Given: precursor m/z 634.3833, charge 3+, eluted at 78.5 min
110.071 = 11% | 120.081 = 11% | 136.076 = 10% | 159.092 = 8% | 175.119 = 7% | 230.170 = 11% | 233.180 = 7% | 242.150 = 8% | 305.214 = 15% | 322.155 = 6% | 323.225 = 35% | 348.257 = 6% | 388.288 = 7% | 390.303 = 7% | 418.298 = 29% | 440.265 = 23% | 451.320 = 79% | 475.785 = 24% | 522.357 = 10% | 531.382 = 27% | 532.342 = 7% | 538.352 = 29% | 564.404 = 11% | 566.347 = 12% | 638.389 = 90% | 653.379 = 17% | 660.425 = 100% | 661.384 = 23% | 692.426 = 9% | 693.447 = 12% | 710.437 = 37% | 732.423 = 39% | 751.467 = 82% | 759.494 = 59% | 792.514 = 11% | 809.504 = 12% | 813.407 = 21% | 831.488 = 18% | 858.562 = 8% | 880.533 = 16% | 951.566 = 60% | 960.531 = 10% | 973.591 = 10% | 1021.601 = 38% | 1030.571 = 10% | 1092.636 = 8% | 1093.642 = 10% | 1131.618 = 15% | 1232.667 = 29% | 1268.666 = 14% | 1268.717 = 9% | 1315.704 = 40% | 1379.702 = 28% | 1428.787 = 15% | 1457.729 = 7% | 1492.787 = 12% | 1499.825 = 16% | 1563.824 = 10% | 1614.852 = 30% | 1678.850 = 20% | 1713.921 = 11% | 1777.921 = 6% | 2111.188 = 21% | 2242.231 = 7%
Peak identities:
451.320,y1 +K[+304.2071]
538.352,y2 +S
710.437,y4 +AT
809.504,y5 +V
638.389,b3 +[+304.2071]-YGL
751.467,b4 +I
1021.601,b7 +QAA
1092.636,b8 +A
692.426,y4-H2O
242.150,int AAV
136.076,imm(Y)
305.214,cleaved tag
1093.642,b8 M+1
Likeliest peptide: [+304.2071]-YGLIQAAAVATSK[+304.2071]
Match confidence: 99%
Mods: a TMTpro tag on the N-terminus and a TMTpro tag on K13
Precursor mass error: +0.1 ppm
Share of listed intensity explained: 31%
Cleavages seen: 7 of 12
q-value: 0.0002
Observed mass: 1900.128 Da
Probably mixed in: [+304.2071]-NLEAVETLGSTSTIC[+57.0215]SDK[+304.2071], charge 4, m/z 634.09; its peaks: b2 532.342, y2 566.347, y3 653.379, b3 661.384, b4 732.423, y4 813.407, b5 831.488, b6 960.531

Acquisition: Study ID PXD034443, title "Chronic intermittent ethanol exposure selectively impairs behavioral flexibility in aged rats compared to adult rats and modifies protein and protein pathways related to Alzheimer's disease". organism=Rattus norvegicus. Experimental condition: material: hippocampus; time: aged (70 weeks old at start); tmt mix: ethanol gavage and water gavage rats; fraction: 22. Proteins were proteolysed with trypsin. Acquisition was done on Q Exactive HF.